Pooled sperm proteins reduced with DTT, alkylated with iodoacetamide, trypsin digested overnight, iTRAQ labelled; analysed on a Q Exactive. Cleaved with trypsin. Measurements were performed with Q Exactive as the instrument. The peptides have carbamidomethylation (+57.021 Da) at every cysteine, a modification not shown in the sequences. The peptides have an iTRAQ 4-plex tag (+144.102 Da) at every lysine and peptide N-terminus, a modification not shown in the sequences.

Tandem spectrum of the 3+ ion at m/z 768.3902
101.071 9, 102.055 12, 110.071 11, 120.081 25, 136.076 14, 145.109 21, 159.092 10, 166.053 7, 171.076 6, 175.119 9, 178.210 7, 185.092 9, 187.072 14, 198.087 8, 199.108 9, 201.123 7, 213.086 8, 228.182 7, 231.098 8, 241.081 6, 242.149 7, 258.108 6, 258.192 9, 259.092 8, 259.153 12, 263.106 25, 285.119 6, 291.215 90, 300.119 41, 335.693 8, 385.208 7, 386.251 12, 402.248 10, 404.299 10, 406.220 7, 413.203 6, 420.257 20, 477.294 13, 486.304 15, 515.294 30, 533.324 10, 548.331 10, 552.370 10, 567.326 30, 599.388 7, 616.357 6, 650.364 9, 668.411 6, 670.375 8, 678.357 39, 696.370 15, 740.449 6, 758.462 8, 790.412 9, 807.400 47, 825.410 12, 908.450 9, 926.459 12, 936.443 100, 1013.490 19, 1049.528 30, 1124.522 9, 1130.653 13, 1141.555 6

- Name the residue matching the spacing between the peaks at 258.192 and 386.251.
  They sit 128.059 apart, and that matches glutamine (Q) (residue mass 128.059).

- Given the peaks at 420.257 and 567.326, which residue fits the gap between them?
  The gap is 147.069, which matches phenylalanine (F), residue mass 147.068.

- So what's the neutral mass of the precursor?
  Neutral mass = 3 × (m/z − 1.00728) = 2302.149 Da.

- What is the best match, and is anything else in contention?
  1) LQEYEEIIQSTEEFEK - 99%

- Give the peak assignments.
  101.071 [imm. Q] | 102.055 [imm. E] | 120.081 [imm. F] | 136.076 [imm. Y] | 145.109 [whole tag] | 213.086 [int TE-H2O] | 231.098 [int TE] | 241.081 [int EE-H2O] | 242.149 [int IQ] | 258.108 [int QE] | 258.192 [b1] | 259.092 [int EE] | 291.215 [y1] | 386.251 [b2] | 402.248 [y2-H2O] | 420.257 [y2] | 515.294 [b3] | 567.326 [y3] | 650.364 [a4] | 678.357 [b4] | 696.370 [y4] | 807.400 [b5] | 825.410 [y5] | 908.450 [y6-H2O] | 926.459 [y6] | 936.443 [b6] | 1013.490 [y7] | 1049.528 [b7] | 1124.522 [y8-NH3] | 1141.555 [y8]